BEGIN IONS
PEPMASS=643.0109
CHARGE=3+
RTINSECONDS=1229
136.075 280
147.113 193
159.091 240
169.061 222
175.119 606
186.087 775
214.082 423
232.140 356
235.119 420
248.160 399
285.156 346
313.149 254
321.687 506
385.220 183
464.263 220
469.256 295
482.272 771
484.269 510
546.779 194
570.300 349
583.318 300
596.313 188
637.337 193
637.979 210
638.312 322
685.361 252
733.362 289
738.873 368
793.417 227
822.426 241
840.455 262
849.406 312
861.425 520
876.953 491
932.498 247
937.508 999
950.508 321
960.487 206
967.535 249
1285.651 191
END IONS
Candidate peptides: {"(+27.99)-RVGGATYQVPVEVRPDR": "75%"}
Neutral mass: 1926.011 Da
Ion assignments:
y1	175.119
y5++	321.687
y8	967.535
y8++	484.269
y15++	822.426
b5	469.256
b6	570.300
b7	733.362
b8	861.425
b9	960.487
b12	1285.651
b16++	876.953
y8-NH3	950.508
a9	932.498
precursor-NH3+++	637.337
int(GGA)	186.087
int(VGGA)	285.156
int(EVR)	385.220
int(EVRP)	482.272
immonium Y	136.075

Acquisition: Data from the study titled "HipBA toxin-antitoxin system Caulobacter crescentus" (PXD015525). The sample analysed here came from Caulobacter vibrioides NA1000. The study examines three hipBA toxin-antitoxin modules in Caulobacter crescentus and their role in antibiotic persistence and phosphorylation of aminoacyl-tRNA synthetases. These runs are an initial phosphoproteome of unstressed wild-type NA1000 in exponential growth, analysed as strong cation exchange fractions enriched for phosphopeptides. Sample conditions: strain: NA1000; material: cells; genotype: wild type; time: exponential phase; medium: PYE; extract: SCX fraction, IMAC phosphopeptide enrichment. Digestion enzyme: trypsin. Acquisition details: instrument Q Exactive, fragmentation HCD.